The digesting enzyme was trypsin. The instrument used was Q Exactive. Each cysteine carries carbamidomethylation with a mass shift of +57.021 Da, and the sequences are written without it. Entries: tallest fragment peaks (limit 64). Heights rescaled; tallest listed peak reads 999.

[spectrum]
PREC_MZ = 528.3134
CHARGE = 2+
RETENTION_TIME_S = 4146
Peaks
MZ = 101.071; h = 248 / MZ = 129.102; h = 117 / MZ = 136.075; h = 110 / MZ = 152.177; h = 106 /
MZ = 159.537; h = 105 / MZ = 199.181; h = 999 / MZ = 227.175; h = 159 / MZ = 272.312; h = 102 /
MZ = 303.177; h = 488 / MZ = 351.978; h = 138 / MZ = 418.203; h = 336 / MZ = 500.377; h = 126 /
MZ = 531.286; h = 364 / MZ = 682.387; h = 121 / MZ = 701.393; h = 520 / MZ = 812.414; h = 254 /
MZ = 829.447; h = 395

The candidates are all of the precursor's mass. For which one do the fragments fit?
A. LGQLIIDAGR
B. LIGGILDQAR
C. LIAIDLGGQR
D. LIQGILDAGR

LIQGILDAGR, labeled D.

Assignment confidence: 0.99
What each peak is: 303.177 [y3], 418.203 [y4], 531.286 [y5], 701.393 [y7], 829.447 [y8], 227.175 [b2], 199.181 [a2], 101.071 [immonium Q]